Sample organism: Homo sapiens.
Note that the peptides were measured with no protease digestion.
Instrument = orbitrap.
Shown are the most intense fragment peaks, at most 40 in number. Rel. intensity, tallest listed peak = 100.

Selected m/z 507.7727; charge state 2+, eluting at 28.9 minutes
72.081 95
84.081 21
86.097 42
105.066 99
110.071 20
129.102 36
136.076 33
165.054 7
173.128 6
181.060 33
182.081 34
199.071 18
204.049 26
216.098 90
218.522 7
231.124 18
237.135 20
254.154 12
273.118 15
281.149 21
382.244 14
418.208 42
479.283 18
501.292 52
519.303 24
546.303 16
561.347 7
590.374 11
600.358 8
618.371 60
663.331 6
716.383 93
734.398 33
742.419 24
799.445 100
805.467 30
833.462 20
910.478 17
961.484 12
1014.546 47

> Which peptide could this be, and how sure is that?
SQGPVKHVY
Confidence in the match: very strong, 99%

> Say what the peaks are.
mz,ion
799.445,y7
72.081,imm(V)
716.383,b7-H2O
216.098,b2
418.208,y3
182.081,y1
734.398,b7
136.076,imm(Y)
805.467,a8
742.419,y6
281.149,y2
84.081,imm(K-NH3)
237.135,internal HV
833.462,b8
110.071,imm(H)
199.071,b2-NH3
910.478,y8-NH3
546.303,y4
273.118,b3
382.244,internal GPVK
561.347,internal PVKHV

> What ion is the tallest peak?
The m/z 799.445 peak is y7, meaning the last 7 residues (GPVKHVY), charge 1+.

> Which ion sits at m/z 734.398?
The m/z 734.398 peak is b7, meaning the first 7 residues (SQGPVKH), charge 1+.

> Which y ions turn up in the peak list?
y1, y2, y3, y4, y6 and y7.